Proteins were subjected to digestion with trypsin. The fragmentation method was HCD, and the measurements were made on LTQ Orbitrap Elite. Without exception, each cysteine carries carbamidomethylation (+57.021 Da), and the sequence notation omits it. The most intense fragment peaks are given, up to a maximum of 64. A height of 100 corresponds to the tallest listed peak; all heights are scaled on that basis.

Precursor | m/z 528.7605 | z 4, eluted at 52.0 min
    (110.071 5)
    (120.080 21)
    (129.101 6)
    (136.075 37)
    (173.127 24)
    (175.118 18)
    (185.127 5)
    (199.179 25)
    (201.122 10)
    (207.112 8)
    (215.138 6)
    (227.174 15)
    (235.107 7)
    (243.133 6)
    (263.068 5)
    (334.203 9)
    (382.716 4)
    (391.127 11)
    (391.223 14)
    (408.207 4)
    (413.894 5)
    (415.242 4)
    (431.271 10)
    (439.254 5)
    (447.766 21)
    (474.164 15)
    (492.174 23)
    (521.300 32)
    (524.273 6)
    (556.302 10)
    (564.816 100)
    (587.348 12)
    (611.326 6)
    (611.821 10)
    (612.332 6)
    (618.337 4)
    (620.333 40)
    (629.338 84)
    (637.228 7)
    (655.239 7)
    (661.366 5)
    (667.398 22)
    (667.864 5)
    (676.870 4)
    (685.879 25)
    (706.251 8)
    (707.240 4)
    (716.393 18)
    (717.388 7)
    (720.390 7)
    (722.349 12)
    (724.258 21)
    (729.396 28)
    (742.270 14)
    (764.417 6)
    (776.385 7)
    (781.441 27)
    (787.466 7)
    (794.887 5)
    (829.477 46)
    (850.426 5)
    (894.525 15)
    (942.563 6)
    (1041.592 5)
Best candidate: M(ox)DQTYSLESFLNHVQKR (0.99)
Modified residues: oxidation on M1
Matched intensity: 74%
Bond coverage: 13 of 16
Neutral mass: 2111.013 Da
Residues the ladder does not order: M1-D2, H13-V14, Q15-K16
Explained peaks: imm H 110.071, imm F 120.080, imm Y 136.075, internal SL-CO 173.127, y1 175.118, internal SL 201.122, internal SF-CO 207.112, internal LE-CO 215.138, internal SF 235.107, internal LE 243.133, b2 263.068, y5 2+ 334.203, b3 391.127, y6 2+ 391.223, y3 431.271, y7-NH3 2+ 439.254, y7 2+ 447.766, b4-H2O 474.164, b4 492.174, y8 2+ 521.300, y9-NH3 2+ 556.302, y9 2+ 564.816, y10-H2O 2+ 620.333, y10 2+ 629.338, b5-H2O 637.228, b5 655.239, y5 667.398, y11-H2O 2+ 676.870, y11 2+ 685.879, y12-H2O 2+ 720.390, b6-H2O 724.258, y12 2+ 729.396, b6 742.270, y6-NH3 764.417, y6 781.441, y7 894.525, y8 1041.592